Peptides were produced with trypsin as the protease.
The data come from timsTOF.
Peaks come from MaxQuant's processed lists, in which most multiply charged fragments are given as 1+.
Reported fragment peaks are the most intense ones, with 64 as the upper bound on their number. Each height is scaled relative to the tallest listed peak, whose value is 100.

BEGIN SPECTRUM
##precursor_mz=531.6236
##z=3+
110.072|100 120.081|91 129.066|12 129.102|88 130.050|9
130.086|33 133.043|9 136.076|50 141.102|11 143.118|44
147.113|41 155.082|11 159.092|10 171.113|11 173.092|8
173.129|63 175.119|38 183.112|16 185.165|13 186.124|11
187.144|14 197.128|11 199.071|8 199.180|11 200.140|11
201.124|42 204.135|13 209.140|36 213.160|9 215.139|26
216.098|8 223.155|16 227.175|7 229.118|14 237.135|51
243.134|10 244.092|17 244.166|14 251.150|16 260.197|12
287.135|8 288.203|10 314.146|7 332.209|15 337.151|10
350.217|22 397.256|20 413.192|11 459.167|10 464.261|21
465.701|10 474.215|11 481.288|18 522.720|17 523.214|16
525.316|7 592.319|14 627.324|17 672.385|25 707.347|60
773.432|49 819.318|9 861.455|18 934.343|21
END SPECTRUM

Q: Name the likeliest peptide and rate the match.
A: HVLNQDLTFQHIK - 99%

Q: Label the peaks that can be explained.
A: 147.113 -> y1, 260.197 -> y2, 397.256 -> y3, 525.316 -> y4, 672.385 -> y5, 773.432 -> y6, 237.135 -> b2, 350.217 -> b3, 464.261 -> b4, 592.319 -> b5, 707.347 -> b6, 129.102 -> y1-H2O, 130.086 -> y1-NH3, 332.209 -> b3-H2O, 209.140 -> a2, 185.165 -> internal VL-CO, 187.144 -> internal LT-CO, 197.128 -> internal LT-H2O, 201.124 -> internal DL-CO, 213.160 -> internal VL, 215.139 -> internal LT, 216.098 -> internal QD-CO, 223.155 -> internal HI-CO, 229.118 -> internal DL, 244.092 -> internal QD, 251.150 -> internal HI, 413.192 -> internal FQH, 110.072 -> H immonium, 120.081 -> F immonium

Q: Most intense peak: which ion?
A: At m/z 110.072 the ion is H immonium, which denotes the immonium ion of histidine.

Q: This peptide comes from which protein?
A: Lysophospholipase-like protein 1 (Lyplal1, Q3UFF7), residues 44 to 56.